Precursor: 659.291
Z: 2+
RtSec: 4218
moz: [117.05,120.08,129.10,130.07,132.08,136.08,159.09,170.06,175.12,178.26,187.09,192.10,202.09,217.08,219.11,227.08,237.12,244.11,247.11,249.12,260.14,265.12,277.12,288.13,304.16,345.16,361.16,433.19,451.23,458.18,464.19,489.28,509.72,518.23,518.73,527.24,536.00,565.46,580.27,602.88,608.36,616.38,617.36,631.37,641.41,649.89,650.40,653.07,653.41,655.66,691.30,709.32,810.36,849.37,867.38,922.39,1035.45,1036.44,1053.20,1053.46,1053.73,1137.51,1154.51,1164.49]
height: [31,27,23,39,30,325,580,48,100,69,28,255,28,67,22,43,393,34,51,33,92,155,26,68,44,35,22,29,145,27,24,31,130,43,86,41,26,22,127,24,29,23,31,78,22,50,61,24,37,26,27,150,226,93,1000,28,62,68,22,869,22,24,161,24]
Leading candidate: YTWGTEEFER
Reliability: 99%
Modifications: none
Molecular formula: C60H80N14O20
Intensity explained: 77%
Cleavages seen: 9 of 9
From protein: Cytochrome b-c1 complex subunit 8 (UQCRQ, O14949)
Taxon: Homo sapiens
Measured neutral mass: 1316.567 Da
Assignments:
ion	m/z
Imm-F	120.08
Imm-Y	136.08
Imm-W	159.09
y1	175.12
a2	237.12
int WG	244.11
b2-H2O	247.11
int EF-CO	249.12
int TW-CO	260.14
b2	265.12
int EF	277.12
int TW	288.13
y2	304.16
int TWG	345.16
b3-H2O	433.19
y3	451.23
y8-H2O++	518.23
y8-NH3++	518.73
y8++	527.24
y4	580.27
y5-H2O	691.30
y5	709.32
y6	810.36
y7-H2O	849.37
y7	867.38
y8-H2O	1035.45
y8-NH3	1036.44
y8	1053.46
y9	1154.51

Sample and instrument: The analysed material came from Homo sapiens. The sample: clinical group: acute myeloid leukemia; extract: HLA-bound peptides (immunoprecipitation). These peptides were analyzed without prior protease digestion. Peptide fragmentation: HCD.